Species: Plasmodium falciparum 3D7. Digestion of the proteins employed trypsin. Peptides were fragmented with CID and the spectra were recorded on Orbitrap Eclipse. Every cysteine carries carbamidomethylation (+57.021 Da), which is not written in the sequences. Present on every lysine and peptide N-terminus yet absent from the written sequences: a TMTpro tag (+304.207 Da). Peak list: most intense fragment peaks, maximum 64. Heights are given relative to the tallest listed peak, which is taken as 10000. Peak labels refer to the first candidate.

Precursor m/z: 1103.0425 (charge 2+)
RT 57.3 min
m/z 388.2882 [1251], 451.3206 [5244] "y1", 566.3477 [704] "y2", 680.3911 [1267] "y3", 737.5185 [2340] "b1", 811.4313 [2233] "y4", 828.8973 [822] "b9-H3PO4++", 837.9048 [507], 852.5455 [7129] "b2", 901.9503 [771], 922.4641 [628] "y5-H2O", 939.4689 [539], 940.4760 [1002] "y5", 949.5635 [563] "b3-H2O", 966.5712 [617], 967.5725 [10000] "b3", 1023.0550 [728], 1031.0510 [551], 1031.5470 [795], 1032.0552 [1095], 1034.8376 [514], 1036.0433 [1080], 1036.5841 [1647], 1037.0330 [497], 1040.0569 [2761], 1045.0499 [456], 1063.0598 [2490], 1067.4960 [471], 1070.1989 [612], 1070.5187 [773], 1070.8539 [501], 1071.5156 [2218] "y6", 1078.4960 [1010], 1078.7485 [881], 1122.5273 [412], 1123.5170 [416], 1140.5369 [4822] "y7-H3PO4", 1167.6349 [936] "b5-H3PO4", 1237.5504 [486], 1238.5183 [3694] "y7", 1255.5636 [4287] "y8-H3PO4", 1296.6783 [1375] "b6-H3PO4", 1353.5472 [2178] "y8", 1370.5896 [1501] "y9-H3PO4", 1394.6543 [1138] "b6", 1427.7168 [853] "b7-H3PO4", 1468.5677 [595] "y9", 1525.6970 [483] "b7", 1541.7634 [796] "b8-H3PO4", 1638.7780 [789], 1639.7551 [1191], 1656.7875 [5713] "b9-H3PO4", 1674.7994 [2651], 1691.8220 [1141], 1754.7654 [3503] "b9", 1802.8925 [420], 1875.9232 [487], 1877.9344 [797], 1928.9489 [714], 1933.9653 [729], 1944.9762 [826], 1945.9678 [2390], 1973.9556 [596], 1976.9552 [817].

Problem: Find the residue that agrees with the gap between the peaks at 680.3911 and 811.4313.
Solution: The gap amounts to 131.0402; the matching residue is methionine (M) at residue mass 131.0405.

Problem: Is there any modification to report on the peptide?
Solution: Yes, phosphorylation on S4.

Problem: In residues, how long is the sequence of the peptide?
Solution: 10 amino acid residues.

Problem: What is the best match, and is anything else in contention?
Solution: KDDS[Phospho]MEMNDK
Confidence: high

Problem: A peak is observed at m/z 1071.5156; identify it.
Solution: You are looking at y6 at m/z 1071.5156, which corresponds to the last 6 residues (MEMNDK), charge 1+.

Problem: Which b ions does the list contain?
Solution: b1, b2, b3, b6, b7 and b9.

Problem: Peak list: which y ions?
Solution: y1, y2, y3, y4, y5, y6, y7, y8 and y9.

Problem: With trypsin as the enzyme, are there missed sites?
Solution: 1 skipped, after K1.